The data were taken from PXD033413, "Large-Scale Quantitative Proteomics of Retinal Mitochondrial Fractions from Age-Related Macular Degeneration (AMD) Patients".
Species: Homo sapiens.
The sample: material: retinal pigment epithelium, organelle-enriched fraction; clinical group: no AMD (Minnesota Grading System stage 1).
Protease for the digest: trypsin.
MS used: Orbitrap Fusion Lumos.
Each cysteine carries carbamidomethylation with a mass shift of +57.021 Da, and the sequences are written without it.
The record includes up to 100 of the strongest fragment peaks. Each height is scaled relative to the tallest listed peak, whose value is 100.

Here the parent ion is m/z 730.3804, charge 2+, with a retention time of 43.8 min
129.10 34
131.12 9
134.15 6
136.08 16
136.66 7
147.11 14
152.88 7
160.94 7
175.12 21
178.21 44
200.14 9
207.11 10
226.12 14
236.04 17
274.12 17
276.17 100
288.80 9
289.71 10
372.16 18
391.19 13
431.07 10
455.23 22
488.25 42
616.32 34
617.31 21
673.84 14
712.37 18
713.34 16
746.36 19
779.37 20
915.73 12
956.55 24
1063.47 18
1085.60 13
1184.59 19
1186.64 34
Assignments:
- y1 +R, 175.12
- y2 +T, 276.17
- y3 +D, 391.19
- y4 +P, 488.25
- y8, 956.55
- y9 +E, 1085.60
- y10 +T, 1186.64
- y11²⁺ +C, 673.84
- b2 +LC, 274.12
- b10, 1184.59
- b6-H2O, 713.34
Putative peptide: LCTENLLKPDTR
Confidence: 0.99
Modified residues: only the fixed ones
Chemical formula: C61H106N18O21S
Mass error: -2.6 ppm
Bonds covered: 8 of 11
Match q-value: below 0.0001
Organism: Homo sapiens
Residues whose order the peaks leave open: N5-K8